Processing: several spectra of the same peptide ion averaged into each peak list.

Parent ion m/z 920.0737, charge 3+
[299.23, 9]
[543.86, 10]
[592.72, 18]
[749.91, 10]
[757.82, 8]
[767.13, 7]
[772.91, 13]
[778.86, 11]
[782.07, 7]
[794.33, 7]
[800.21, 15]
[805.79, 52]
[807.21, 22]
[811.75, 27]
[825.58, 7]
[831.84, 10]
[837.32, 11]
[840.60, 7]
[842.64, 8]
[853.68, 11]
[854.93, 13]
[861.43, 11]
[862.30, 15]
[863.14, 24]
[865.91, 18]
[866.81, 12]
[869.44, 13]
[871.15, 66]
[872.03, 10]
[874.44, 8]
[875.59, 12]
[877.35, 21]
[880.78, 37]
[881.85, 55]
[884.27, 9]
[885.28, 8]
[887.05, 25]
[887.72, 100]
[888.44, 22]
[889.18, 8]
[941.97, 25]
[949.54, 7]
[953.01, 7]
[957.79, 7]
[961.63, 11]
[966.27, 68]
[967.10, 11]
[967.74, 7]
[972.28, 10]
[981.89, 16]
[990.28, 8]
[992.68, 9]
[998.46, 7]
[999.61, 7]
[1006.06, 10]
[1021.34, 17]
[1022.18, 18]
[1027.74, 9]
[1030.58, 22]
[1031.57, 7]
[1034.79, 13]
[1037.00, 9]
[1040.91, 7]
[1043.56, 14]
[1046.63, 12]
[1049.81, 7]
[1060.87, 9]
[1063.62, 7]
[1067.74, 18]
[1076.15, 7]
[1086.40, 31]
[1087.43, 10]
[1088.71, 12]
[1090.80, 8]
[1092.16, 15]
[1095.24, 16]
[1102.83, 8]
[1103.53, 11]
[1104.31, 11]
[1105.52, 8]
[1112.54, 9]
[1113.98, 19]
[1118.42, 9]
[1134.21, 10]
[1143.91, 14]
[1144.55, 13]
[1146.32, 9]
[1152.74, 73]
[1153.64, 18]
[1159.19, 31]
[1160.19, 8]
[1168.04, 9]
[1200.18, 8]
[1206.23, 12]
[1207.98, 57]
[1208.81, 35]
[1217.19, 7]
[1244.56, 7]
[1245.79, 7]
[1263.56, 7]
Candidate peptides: {"YYQDEEGNFNSNIPIKS(ph)MSNISK": "possible, 50%", "YYQDEEGNFNS(ph)NIPIKSMSNISK": "unlikely, 20%", "YYQDEEGNFNSNIPIKSMS(ph)NISK": "unlikely, 20%", "YYQDEEGNFNSNIPIKSMSNIS(ph)K": "unlikely, 10%"}
Assignments, taking the likeliest candidate:
y13²⁺: 749.91
y14²⁺: 807.21
y15²⁺: 880.78
y17²⁺: 966.27
y18²⁺: 1030.58
y19²⁺: 1095.24
y20²⁺: 1152.74
b9: 1146.32
y14-H3PO4²⁺: 757.82
a2: 299.23
precursor-H3PO4³⁺: 887.72

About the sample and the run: organism=Plasmodium falciparum. Dissociation method: CID. MS2 resolution: low (0.5 m/z tolerance).